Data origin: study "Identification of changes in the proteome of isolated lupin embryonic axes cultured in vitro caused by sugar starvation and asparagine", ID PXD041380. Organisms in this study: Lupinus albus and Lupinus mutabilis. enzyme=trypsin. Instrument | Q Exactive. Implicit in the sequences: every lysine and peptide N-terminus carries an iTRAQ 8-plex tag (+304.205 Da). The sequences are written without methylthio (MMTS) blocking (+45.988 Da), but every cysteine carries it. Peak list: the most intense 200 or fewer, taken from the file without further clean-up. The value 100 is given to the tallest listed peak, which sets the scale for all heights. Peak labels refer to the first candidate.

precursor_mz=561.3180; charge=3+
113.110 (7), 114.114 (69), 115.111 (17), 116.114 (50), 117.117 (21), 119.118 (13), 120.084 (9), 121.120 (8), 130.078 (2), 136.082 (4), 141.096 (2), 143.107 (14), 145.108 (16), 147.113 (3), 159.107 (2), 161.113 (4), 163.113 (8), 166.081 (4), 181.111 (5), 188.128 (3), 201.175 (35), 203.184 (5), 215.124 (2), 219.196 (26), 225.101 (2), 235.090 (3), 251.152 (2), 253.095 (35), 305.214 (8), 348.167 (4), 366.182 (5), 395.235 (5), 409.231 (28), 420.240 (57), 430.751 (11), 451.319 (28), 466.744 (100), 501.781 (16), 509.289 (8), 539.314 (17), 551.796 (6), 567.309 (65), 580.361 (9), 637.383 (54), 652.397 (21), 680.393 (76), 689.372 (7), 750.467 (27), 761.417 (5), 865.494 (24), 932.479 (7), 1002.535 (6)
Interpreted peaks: 113.110: reporter ion, 114.114: reporter ion, 115.111: reporter ion, 116.114: reporter ion, 117.117: reporter ion, 119.118: reporter ion, 121.120: reporter ion, 251.152: internal IH, 253.095: internal HD, 305.214: tag ion, 409.231: b(4)^2, 420.240: b(1), 451.319: y(1), 466.744: b(5)^2, 501.781: y(6)^2, 539.314: a(2), 551.796: b(7)^2, 567.309: b(2), 580.361: y(2), 637.383: y(3), 652.397: a(3), 680.393: b(3), 750.467: y(4), 865.494: y(5), 932.479: b(5)
Proposed peptides:
  DFIHDIGEK [0.99]
Chemical formula: C62[13C]14H120N18[15N]2O22
Precursor mass error: +1.5 ppm
Matched intensity: 79%
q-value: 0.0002
Measured neutral mass: 1680.932 Da